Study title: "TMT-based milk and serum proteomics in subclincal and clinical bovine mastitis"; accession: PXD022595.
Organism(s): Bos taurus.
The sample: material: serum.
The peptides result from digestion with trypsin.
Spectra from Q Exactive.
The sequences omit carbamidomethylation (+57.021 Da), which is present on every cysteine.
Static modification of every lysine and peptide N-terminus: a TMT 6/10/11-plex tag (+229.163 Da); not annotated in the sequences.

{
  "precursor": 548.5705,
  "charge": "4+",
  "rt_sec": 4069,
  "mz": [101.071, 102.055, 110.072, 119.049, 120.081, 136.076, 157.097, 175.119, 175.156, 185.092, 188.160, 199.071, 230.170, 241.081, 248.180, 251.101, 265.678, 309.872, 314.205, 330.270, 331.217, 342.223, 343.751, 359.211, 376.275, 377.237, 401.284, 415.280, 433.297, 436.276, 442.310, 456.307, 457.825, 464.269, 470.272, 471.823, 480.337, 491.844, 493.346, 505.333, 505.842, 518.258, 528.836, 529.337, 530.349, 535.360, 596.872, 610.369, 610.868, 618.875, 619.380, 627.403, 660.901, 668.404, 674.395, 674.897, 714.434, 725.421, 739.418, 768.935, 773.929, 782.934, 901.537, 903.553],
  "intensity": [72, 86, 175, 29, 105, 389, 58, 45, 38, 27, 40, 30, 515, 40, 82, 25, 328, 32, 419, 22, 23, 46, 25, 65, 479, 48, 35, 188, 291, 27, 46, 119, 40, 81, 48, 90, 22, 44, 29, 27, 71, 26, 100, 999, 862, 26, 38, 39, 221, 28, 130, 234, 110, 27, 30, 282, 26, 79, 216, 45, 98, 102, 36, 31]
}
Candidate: ELKLDYQESPPGK
Chance of being right: 0.99
Could also be: none
PTMs: only the fixed ones
Calculated mass: 2190.2505 Da
Share of listed intensity explained: 75%
Cleavages seen: 11 of 12
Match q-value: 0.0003
Species: Bos taurus
Neutral mass: 2190.253 Da
Residues the ladder does not order: L2-K3
Matched peaks: [(101.07, "immonium Q"), (102.06, "immonium E"), (136.08, "immonium Y"), (157.10, "int SP-CO"), (185.09, "int SP"), (230.17, "cleaved tag"), (265.68, "y3(2+)"), (314.21, "y4(2+)"), (331.22, "a1"), (359.21, "b1"), (376.28, "y1"), (415.28, "b3(2+)"), (433.30, "y2"), (471.82, "b4(2+)"), (529.34, "b5(2+)"), (530.35, "y3"), (610.37, "y4-NH3"), (610.87, "b6(2+)"), (627.40, "y4"), (674.90, "b7(2+)"), (714.43, "y5"), (739.42, "b8(2+)"), (773.93, "b9-H2O(2+)"), (782.93, "b9(2+)")]